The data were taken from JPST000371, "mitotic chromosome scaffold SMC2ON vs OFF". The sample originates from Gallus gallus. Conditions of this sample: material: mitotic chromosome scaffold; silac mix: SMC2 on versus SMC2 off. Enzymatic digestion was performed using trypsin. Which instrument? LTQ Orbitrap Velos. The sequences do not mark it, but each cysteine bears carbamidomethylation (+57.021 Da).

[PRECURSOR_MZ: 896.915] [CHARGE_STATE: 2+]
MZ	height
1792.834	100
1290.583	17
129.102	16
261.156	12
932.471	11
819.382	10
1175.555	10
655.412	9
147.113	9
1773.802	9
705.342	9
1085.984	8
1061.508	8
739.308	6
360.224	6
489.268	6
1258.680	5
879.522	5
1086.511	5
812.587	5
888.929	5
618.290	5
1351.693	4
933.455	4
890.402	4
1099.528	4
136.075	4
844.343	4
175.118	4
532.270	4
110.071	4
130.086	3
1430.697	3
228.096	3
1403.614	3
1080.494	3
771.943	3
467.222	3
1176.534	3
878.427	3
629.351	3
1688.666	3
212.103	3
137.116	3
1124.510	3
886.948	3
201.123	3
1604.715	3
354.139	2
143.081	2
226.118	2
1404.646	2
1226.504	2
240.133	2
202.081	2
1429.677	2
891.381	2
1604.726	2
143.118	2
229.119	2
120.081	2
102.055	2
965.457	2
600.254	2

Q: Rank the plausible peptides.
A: STGGSLDNELNSEEVNK [almost certain]

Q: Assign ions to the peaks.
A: 102.055 = imm E, 129.102 = y_1-H2O+, 130.086 = y_1-NH3+, 147.113 = y_1+, 202.081 = internal GGS, 228.096 = b_3-H2O+, 261.156 = y_2+, 360.224 = y_3+, 489.268 = y_4+, 705.342 = y_6+, 819.382 = y_7+, 932.471 = y_8+, 1061.508 = y_9+, 1175.555 = y_10+, 1290.583 = y_11+, 1604.726 = y_15+

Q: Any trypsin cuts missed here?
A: No.

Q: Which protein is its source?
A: Cytoskeleton associated protein 2 (CKAP2, A0A8V0XFY2), residues 622 to 638 (shared; other genes: 2).